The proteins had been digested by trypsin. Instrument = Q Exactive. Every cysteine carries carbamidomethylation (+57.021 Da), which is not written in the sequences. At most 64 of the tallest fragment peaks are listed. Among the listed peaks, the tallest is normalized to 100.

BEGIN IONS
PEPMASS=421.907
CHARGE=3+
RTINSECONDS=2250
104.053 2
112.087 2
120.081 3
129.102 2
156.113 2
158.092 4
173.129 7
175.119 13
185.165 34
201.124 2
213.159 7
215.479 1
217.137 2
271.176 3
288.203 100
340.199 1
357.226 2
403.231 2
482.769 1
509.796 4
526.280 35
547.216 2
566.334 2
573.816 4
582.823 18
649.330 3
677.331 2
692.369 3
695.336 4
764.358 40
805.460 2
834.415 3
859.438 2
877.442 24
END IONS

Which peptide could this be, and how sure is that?
VLSIRYEDLR
Estimated probability: 99%

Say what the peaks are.
288.203 -> y2 | 526.280 -> y8++ | 185.165 -> a2 | 582.823 -> y9++ | 175.119 -> y1 | 173.129 -> int. LS-CO | 213.159 -> b2 | 695.336 -> y5 | 573.816 -> y9-H2O++ | 158.092 -> y1-NH3 | 834.415 -> y6-NH3 | 271.176 -> y2-NH3 | 201.124 -> int. LS | 112.087 -> imm R-NH3 | 357.226 -> int. SIR | 403.231 -> y3 | 677.331 -> y5-H2O | 482.769 -> y7++

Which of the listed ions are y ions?
y1, y2, y3, y5, y7, y8 and y9.